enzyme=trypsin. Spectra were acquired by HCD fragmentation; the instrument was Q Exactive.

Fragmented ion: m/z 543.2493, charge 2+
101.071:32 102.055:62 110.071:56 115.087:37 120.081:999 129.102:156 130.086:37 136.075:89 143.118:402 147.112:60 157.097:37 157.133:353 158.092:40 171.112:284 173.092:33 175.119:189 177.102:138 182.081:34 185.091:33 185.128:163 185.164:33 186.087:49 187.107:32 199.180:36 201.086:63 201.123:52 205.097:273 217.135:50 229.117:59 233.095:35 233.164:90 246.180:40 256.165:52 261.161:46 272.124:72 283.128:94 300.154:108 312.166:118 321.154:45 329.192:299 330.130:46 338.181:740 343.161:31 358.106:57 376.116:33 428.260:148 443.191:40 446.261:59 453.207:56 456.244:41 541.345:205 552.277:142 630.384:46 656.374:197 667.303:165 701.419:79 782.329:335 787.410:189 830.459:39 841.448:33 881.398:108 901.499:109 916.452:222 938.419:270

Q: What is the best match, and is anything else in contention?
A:
1) FGVDDVDYR (prob. 0.99)

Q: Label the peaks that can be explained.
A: immonium F 120.081, y2 338.181, y6 782.329, b2 205.097, y8 938.419, y1 175.119, y5 667.303, internal GV-CO 129.102, y4 552.277, a2 177.102, y7 881.398, immonium Y 136.075, internal GVD 272.124, y3 453.207, internal VDD 330.130, y2-NH3 321.154, y1-NH3 158.092, internal GV 157.097